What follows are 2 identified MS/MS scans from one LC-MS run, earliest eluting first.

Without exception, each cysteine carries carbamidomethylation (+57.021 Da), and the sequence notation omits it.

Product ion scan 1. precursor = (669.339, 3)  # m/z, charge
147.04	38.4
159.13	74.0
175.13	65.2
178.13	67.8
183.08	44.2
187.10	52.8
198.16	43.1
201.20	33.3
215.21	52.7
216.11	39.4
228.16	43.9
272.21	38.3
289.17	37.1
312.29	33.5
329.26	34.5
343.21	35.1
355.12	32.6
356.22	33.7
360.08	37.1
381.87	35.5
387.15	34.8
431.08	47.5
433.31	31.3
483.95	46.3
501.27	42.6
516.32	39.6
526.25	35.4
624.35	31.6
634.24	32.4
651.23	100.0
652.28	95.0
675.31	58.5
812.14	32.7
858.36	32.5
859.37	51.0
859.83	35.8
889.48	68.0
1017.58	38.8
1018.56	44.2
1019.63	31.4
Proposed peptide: CQGSTVELLQDVGDVTKR as its M+1 isotope (prob. 90%)
Neutral mass: 2004.995 Da (M+1 peak)
Identified fragments: 175.13 (y1+ +R) | 675.31 (y6+) | 889.48 (y8+ +DV) | 1017.58 (y9+ +Q) | 859.37 (y16++) | 289.17 (b2+ +CQ)

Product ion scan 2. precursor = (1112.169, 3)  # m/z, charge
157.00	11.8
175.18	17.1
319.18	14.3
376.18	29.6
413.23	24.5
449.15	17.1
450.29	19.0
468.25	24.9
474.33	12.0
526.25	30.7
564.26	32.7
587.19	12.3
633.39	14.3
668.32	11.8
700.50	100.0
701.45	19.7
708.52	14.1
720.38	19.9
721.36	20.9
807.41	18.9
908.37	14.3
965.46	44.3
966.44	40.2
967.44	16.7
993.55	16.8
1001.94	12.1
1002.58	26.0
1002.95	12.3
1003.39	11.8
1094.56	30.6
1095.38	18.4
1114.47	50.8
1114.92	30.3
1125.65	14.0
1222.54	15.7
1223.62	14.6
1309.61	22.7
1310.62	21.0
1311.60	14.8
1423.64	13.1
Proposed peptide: M[Oxidation]DISSTISDFMSPGPTDLLSGSLGTSGVDCNR as its M+1 isotope (prob. 90%)
Neutral mass: 3333.485 Da (M+1 peak)
Identified fragments: 175.18 (y1+ +R) | 449.15 (y3+ +CN) | 564.26 (y4+ +D) | 720.38 (y6+ +GV) | 807.41 (y7+ +S) | 908.37 (y8+ +T) | 965.46 (y9+ +G) | 1222.54 (y12+ +GSL) | 1309.61 (y13+ +S) | 1001.94 (y20++) | 376.18 (b3+ +M[Oxidation]DI) | 1223.62 (y12+ iso1) | 1310.62 (y13+ iso1)

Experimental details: The sample material stems from Mus musculus. The study maps the nuclear interactome of the circadian transcription factor BMAL1 in mouse embryonic stem cells. Anti-FLAG immunoprecipitations from nuclear extracts of FLAG-BMAL1 expressing cells are compared with control immunoprecipitations from parental JM8 cells, in duplicate. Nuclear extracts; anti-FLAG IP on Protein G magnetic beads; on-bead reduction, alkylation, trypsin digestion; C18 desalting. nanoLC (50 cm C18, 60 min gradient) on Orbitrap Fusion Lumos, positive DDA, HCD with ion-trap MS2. Protease for the digest: trypsin. Fragment ions were generated by HCD. Fragment m/z values are accurate only to about 0.5.